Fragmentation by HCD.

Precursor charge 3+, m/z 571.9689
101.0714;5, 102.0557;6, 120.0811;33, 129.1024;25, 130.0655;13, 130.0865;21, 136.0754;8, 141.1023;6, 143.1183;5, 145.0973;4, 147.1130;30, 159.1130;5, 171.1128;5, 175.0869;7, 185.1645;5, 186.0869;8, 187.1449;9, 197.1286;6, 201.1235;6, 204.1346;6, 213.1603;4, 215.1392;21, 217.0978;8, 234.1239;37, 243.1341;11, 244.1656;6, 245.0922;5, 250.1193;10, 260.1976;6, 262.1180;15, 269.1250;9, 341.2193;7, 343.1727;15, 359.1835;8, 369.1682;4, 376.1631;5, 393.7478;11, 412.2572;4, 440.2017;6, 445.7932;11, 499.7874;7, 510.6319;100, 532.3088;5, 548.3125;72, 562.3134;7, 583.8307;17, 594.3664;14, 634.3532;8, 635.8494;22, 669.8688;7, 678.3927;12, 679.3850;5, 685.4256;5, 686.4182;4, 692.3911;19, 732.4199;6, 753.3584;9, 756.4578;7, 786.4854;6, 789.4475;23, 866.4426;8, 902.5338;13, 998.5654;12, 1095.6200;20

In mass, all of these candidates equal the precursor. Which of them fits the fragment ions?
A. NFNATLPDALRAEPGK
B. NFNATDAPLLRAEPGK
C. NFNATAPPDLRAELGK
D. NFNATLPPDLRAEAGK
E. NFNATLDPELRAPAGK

C, which is NFNATAPPDLRAELGK. For the b and y ions, the match counts are 7 for A, 7 for B, 14 for C, 7 for D and 7 for E.

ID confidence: high, 99%
Matched peaks:
147.1130 y1 +K
204.1346 y2 +G
159.1130 y3^2 +L
786.4854 y7
393.7478 y7^2
998.5654 y9 +PD
499.7874 y9^2
1095.6200 y10 +P
548.3125 y10^2
583.8307 y11^2 +A
634.3532 y12^2 +T
669.8688 y13^2 +A
262.1180 b2 +NF
376.1631 b3 +N
129.1024 y1-H2O
130.0865 y1-NH3
245.0922 b2-NH3
234.1239 a2
102.0557 imm. E
120.0811 imm. F